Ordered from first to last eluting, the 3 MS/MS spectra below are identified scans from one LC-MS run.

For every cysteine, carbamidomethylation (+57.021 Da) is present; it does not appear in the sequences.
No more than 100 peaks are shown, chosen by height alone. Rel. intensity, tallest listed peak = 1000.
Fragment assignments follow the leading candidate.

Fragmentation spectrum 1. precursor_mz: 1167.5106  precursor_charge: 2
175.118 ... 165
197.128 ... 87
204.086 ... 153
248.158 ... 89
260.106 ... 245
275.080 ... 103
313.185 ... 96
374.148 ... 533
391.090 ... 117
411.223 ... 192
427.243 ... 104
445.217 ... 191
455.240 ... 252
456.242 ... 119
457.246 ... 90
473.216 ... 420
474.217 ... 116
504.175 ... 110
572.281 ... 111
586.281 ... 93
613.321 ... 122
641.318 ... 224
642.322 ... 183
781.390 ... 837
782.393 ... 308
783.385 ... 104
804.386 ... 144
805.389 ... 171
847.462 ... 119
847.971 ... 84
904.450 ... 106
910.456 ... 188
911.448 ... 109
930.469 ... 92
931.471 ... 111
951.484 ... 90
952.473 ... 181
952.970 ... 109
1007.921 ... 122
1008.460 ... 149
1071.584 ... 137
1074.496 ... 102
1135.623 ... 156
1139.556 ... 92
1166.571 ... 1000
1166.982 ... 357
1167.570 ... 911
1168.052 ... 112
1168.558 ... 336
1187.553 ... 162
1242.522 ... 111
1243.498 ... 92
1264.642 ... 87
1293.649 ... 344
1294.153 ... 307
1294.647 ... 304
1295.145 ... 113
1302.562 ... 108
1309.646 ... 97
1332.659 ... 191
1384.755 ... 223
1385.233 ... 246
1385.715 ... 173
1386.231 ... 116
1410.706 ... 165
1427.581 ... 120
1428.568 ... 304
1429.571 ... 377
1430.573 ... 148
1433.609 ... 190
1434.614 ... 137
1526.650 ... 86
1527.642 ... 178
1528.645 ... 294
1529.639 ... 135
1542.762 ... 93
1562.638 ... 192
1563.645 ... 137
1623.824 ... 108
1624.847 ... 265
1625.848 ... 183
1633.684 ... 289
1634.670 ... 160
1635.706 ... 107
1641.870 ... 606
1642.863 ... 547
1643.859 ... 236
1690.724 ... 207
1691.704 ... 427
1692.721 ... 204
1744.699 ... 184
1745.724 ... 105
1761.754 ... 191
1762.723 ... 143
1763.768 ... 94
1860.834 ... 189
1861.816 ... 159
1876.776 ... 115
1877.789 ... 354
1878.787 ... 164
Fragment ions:
| m/z | ion |
|---|---|
| 248.158 | y2+ |
| 411.223 | y3+ |
| 781.390 | y6+ |
| 1302.562 | y10+ |
| 1433.609 | y11+ |
| 1562.638 | y12+ |
| 1633.684 | y13+ |
| 1761.754 | y14+ |
| 260.106 | b2+ |
| 374.148 | b3+ |
| 473.216 | b4+ |
| 572.281 | b5+ |
| 1744.699 | y14-NH3+ |
| 1242.522 | b11-H2O+ |
| 1243.498 | b11-NH3+ |
| 313.185 | int(NVV) |
| 474.217 | b4+ isotope |
| 782.393 | y6+ isotope |
| 1434.614 | y11+ isotope |
| 1563.645 | y12+ isotope |
Peptide call: VCNVVQAEMDNYEPCIYTK with an M+1 precursor [0.98]
Explained intensity: 22%; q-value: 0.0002

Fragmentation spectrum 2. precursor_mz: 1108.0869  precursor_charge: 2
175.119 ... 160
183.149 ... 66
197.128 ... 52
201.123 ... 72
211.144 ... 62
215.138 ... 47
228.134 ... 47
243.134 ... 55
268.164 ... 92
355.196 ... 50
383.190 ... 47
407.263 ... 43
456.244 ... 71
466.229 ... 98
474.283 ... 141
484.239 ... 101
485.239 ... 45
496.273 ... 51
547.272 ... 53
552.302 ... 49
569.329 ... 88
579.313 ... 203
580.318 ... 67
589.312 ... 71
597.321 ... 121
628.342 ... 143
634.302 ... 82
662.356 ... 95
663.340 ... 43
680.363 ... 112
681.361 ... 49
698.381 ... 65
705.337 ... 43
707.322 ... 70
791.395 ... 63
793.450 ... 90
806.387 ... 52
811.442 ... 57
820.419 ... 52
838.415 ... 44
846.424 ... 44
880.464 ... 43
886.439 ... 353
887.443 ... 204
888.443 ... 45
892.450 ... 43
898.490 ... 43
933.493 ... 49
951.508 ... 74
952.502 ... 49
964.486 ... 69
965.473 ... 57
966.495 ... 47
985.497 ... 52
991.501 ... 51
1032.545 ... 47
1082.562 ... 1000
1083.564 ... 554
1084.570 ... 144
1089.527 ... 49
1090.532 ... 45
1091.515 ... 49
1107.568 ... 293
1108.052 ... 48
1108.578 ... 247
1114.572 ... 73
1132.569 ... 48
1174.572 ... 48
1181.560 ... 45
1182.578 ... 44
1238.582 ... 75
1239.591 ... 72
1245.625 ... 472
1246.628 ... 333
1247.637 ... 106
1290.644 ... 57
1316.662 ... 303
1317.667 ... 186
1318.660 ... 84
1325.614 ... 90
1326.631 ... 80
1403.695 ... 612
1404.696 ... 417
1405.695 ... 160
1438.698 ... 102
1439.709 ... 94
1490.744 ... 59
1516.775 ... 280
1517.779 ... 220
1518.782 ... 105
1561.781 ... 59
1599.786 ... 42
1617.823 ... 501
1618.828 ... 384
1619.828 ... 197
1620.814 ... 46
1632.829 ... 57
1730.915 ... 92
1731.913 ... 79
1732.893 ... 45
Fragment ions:
| m/z | ion |
|---|---|
| 175.119 | y1+ |
| 474.283 | y3+ |
| 589.312 | y4+ |
| 886.439 | y7+ |
| 1082.562 | y9+ |
| 1245.625 | y10+ |
| 1316.662 | y11+ |
| 1403.695 | y12+ |
| 1516.775 | y13+ |
| 1617.823 | y14+ |
| 1730.915 | y15+ |
| 484.239 | b5+ |
| 597.321 | b6+ |
| 898.490 | b9+ |
| 466.229 | b5-H2O+ |
| 579.313 | b6-H2O+ |
| 680.363 | b7-H2O+ |
| 793.450 | b8-H2O+ |
| 951.508 | b10-H2O+ |
| 1114.572 | b11-H2O+ |
| 456.244 | a5+ |
| 569.329 | a6+ |
| 1107.568 | parent++ |
| 183.149 | int(PL-CO) |
| 197.128 | int(PV) |
| 201.123 | int(LS) |
| 211.144 | int(PL) |
| 215.138 | int(LT) |
| 268.164 | int(GPL) |
| 383.190 | int(DGPL) |
| 485.239 | b5+ isotope |
| 580.318 | b6-H2O+ isotope |
| 681.361 | b7-H2O+ isotope |
| 887.443 | y7+ isotope |
| 888.443 | y7+ 2nd isotope |
| 1083.564 | y9+ isotope |
| 1084.570 | y9+ 2nd isotope |
| 1246.628 | y10+ isotope |
| 1247.637 | y10+ 2nd isotope |
| 1317.667 | y11+ isotope |
| 1318.660 | y11+ 2nd isotope |
| 1404.696 | y12+ isotope |
| 1405.695 | y12+ 2nd isotope |
| 1517.779 | y13+ isotope |
| 1518.782 | y13+ 2nd isotope |
| 1618.828 | y14+ isotope |
| 1619.828 | y14+ 2nd isotope |
| 1731.913 | y15+ isotope |
Peptide call: TDGPLLTLSAYPVPAEDWLR with an M+1 precursor [0.99]
Explained intensity: 74%; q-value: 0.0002

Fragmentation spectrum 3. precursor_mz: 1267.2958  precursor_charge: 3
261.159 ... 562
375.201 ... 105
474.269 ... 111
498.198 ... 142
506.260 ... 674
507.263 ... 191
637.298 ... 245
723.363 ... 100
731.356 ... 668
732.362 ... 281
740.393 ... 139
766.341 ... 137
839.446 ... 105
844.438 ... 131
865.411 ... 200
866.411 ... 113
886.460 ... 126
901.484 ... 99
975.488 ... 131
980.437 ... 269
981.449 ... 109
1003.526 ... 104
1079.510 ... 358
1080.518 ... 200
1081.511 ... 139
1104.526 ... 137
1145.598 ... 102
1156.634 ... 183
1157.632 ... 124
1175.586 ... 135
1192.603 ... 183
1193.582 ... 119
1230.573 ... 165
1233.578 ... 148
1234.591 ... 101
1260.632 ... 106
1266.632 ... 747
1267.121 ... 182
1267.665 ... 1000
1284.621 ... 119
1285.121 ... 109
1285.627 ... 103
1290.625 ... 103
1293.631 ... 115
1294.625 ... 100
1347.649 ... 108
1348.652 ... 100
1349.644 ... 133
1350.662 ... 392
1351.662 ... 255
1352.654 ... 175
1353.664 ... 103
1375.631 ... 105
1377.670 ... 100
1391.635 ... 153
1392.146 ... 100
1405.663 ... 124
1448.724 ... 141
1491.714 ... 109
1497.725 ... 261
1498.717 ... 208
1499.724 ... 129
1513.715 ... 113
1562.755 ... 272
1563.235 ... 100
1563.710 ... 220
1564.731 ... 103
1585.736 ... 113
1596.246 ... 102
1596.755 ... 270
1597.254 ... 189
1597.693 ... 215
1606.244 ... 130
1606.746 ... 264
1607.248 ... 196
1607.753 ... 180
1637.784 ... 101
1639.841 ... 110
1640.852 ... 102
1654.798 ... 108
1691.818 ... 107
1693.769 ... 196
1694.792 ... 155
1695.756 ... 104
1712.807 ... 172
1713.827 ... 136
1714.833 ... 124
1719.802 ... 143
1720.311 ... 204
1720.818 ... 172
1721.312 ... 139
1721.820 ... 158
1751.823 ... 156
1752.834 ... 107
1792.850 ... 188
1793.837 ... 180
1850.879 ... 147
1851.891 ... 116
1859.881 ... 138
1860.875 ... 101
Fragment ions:
| m/z | ion |
|---|---|
| 506.260 | y4+ |
| 637.298 | y5+ |
| 766.341 | y6+ |
| 865.411 | y7+ |
| 980.437 | y8+ |
| 1079.510 | y9+ |
| 1293.631 | y11+ |
| 1350.662 | y12+ |
| 1497.725 | y13+ |
| 1712.807 | y15+ |
| 1859.881 | y16+ |
| 1606.244 | y28++ |
| 1719.802 | y31++ |
| 261.159 | b2+ |
| 474.269 | b5+ |
| 1562.755 | b15+ |
| 886.460 | b9-H2O+ |
| 507.263 | y4+ isotope |
| 866.411 | y7+ isotope |
| 1080.518 | y9+ isotope |
| 1294.625 | y11+ isotope |
| 1351.662 | y12+ isotope |
| 1352.654 | y12+ 2nd isotope |
| 1353.664 | y12+ 3rd isotope |
| 1498.717 | y13+ isotope |
| 1499.724 | y13+ 2nd isotope |
| 1606.746 | y28++ isotope |
| 1607.248 | y28++ 2nd isotope |
| 1607.753 | y28++ 3rd isotope |
| 1720.311 | y31++ isotope |
| 1720.818 | y31++ 2nd isotope |
| 1721.312 | y31++ 3rd isotope |
| 1860.875 | y16+ isotope |
Peptide call: IFVGGLSTELSDDDIKTFFSQFGTIVDVEMPFDK with an M+2 precursor [0.99]
Explained intensity: 39%; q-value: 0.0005

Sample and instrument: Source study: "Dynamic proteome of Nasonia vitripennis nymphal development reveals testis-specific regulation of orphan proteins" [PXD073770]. Taxonomy: Nasonia vitripennis. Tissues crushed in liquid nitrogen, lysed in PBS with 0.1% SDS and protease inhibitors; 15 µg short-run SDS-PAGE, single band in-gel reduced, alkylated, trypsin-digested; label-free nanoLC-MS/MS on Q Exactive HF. Protease: trypsin. Instrument | Q Exactive HF.